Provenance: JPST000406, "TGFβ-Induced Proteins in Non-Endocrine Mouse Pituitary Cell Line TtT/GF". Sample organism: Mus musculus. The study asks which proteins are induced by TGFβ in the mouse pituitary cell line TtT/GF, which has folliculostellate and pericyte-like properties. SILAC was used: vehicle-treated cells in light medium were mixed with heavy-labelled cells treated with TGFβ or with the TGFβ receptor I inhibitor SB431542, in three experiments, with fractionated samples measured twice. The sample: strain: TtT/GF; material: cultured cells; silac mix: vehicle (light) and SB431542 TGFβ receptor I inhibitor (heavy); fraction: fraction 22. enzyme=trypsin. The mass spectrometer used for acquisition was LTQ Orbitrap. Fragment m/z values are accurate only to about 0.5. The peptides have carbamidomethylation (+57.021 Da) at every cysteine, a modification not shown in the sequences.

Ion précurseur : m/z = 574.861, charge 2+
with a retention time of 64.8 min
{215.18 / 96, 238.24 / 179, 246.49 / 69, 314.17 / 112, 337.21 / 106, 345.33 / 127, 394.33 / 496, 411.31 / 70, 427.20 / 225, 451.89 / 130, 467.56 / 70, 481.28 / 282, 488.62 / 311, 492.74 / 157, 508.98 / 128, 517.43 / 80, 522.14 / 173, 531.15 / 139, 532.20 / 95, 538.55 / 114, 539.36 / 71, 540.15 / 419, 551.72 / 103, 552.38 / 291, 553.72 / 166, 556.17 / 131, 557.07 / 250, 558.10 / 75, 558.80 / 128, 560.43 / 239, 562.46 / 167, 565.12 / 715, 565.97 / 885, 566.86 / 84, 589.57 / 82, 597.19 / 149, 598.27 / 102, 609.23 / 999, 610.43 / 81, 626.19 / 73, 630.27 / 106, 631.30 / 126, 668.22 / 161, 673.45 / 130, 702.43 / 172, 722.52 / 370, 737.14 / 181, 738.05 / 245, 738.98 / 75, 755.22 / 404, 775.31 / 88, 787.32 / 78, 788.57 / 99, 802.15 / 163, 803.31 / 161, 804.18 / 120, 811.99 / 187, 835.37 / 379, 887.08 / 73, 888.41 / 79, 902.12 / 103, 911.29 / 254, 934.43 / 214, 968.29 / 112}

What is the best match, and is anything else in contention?
TLVLIGASGVGR[Label:13C(6)] [99%]

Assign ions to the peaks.
y2+ at 238.24, y3+ at 337.21, y4+ at 394.33, y5+ at 481.28, y6+ at 552.38, y7+ at 609.23, y8+ at 722.52, y9+ at 835.37, y10+ at 934.43, y10++ at 467.56, b2+ at 215.18, b3+ at 314.17, b4+ at 427.20, b5+ at 540.15, b6+ at 597.19, b7+ at 668.22, b8+ at 755.22, b10+ at 911.29, b11+ at 968.29, b5-H2O+ at 522.14, prec-H2O++ at 565.97

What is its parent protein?
55 kDa erythrocyte membrane protein (Mpp1, P70290), residues 284 to 295.

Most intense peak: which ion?
The ion y7+ gives the peak at m/z 609.23; it corresponds to the last 7 residues (GASGVGR), charge 1+.

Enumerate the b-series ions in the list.
b2, b3, b4, b5, b6, b7, b8, b10 and b11.